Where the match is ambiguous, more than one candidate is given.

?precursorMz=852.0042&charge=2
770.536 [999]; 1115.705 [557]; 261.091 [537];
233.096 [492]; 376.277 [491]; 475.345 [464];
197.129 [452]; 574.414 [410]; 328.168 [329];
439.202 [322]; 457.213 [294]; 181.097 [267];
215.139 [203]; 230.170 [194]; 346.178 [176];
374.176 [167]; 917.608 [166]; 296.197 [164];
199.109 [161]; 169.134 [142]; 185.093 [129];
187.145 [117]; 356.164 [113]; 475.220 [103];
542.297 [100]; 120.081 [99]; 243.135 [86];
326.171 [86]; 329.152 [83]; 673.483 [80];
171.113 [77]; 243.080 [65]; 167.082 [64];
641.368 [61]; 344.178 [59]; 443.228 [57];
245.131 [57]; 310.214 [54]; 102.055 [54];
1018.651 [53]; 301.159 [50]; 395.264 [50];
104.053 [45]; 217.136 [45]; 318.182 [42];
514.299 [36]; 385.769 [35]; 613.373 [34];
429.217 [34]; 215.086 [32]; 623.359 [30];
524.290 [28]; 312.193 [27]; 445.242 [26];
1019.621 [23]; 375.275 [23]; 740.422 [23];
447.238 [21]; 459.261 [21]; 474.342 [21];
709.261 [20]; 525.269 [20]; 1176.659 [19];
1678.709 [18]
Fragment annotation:
770.536 → y5
1115.705 → y8
261.091 → b2
233.096 → a2
376.277 → y1
475.345 → y2
197.129 → internal-PV
574.414 → y3
457.213 → b4-H2O
181.097 → internal-PT-H2O
215.139 → internal-LT
230.170 → cleaved tag
346.178 → a3
374.176 → b3
917.608 → y6
296.197 → internal-PVV
199.109 → internal-PT
169.134 → internal-PV-CO
187.145 → internal-LT-CO
356.164 → b3-H2O
475.220 → b4
542.297 → internal-PTFPV
120.081 → imm. F
673.483 → y4
171.113 → internal-PT-CO
243.080 → b2-H2O
641.368 → internal-PTFPVV
443.228 → internal-PTFP
245.131 → internal-ML
102.055 → a1
1018.651 → y7
395.264 → internal-PVVV
104.053 → imm. M
217.136 → internal-ML-CO
312.193 → internal-TLP
459.261 → internal-LPTF
Best hit: EMLTLPTFPVVVK(tmt) (confident)
PTMs: a TMT 6/10/11-plex tag on K13
Calculated monoisotopic mass: 1701.9942 Da
Source protein: Synapsin-2 (Syn2, Q64332)
Residues: 258-270

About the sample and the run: Species: Mus musculus. Conditions of this sample: material: brain myelin; mixed conditions: wild type and FA2H knockout at 6, 13 and 17 months. The proteins underwent trypsin digestion. The mass spectrometer was LTQ Orbitrap Velos. Peaks come from MaxQuant's processed lists, in which most multiply charged fragments are given as 1+.